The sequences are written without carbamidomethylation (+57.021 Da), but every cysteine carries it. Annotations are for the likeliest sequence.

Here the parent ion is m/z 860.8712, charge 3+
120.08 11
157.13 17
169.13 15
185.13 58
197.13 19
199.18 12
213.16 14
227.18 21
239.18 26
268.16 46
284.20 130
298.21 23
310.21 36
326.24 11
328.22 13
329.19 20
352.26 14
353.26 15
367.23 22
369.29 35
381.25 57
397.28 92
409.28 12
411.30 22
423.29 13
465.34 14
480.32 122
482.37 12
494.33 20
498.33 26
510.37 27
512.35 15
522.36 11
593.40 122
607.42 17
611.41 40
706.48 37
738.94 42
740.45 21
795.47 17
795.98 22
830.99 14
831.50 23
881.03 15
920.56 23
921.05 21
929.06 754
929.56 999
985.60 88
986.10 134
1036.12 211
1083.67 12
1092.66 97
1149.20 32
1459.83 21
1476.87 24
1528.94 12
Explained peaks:
929.56,y(18)^2+ M+1
929.06,y(18)^2+
1036.12,y(20)^2+
986.10,y(19)^2+ M+1
284.20,b(3)
593.40,b(6)-H2O
1092.66,y(21)^2+
397.28,b(4)
985.60,y(19)^2+
185.13,b(2)
381.25,int. LPVA
268.16,int. PVA
738.94,y(14)^2+
611.41,b(6)
706.48,b(7)-H2O
310.21,int. LPV
369.29,a(4)
1149.20,y(22)^2+
510.37,b(5)
1476.87,y(14)
367.23,int. LPVG
795.98,y(15)^2+ M+1
740.45,y(7)
1459.83,y(14)-NH3
227.18,int. LL
329.19,y(3)
197.13,int. PV
157.13,a(2)
795.47,y(15)^2+
169.13,int. PV-CO
830.99,y(16)^2+
213.16,int. VL
328.22,int. LLT
1083.67,y(21)-H2O^2+
199.18,int. LL-CO
482.37,a(5)
326.24,int. VLL
Rank 1: LAVLLTLPVALPVGQLLELAARPGR (0.90)
Mods: none | Formula: C120H210N32O30 | Intensity explained: 88% | Backbone bonds with an ion: 11 of 24 | Residues the ladder does not order: L1-A2, P8-V9, P12-E18, L19-R22, P23-R25

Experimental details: The biological source of the sample is Homo sapiens. Peptides were generated by digestion with trypsin. Spectra were acquired by HCD fragmentation.